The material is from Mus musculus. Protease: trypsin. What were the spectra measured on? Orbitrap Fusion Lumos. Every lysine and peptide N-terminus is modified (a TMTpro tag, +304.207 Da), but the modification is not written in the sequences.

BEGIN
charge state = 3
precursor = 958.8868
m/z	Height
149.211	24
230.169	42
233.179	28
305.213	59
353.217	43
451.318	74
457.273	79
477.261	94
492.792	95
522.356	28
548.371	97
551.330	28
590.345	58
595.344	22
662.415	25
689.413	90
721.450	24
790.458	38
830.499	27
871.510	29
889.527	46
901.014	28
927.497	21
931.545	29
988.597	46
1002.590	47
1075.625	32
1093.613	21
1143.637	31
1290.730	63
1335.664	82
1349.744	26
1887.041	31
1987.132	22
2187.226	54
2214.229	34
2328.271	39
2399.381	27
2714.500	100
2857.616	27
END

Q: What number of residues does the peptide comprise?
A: It contains 21 residues.

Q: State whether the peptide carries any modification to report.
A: No, there is none to report.

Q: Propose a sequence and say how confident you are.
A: GDIVTVVSPALLDRETLENPK (confidence 99%)

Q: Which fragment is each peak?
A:
* 548.371 = y2
* 477.261 = b2
* 689.413 = b4
* 451.318 = y1
* 1290.730 = y8
* 305.213 = intact tag
* 590.345 = b3
* 889.527 = b6
* 988.597 = b7
* 790.458 = b5
* 1075.625 = b8
* 1887.041 = y14
* 871.510 = b6-H2O
* 662.415 = y3
* 1093.613 = y17++

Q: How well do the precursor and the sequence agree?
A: Compared with the calculated m/z (958.8859), the error amounts to +0.9 ppm.